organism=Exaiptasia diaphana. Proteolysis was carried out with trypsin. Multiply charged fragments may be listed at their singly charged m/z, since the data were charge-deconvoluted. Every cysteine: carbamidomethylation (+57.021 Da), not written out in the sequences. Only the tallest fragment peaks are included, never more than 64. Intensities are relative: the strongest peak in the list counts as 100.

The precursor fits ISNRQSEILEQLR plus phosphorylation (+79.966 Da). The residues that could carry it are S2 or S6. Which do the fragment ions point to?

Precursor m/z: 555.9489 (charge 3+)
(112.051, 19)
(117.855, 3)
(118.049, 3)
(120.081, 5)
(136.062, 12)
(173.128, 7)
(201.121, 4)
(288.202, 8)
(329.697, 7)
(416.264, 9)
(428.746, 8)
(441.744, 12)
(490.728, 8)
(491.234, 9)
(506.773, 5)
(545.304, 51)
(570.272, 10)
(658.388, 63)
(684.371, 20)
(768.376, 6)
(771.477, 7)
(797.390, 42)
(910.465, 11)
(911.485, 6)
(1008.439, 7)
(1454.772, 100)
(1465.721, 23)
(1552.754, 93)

For b2 at 201.121 and y11 at 1465.721, S6 gives a match and placement on S2 gives none. With the modification at S6, the peptide reads ISNRQS[Phospho]EILEQLR.

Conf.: very high
Explained peaks: y2 at 288.20, y3 at 416.26, y4 at 545.30, y5 at 658.39, y5 2+ at 329.70, y6 at 771.48, y11 at 1465.72, y12 at 1552.75, b2 at 201.12, b8 at 1008.44, y11-H3PO4 2+ at 684.37, y12-H3PO4 at 1454.77, y12-NH3 2+ at 768.38, b7-H3PO4 at 797.39, b8-H3PO4 at 910.47, a2 at 173.13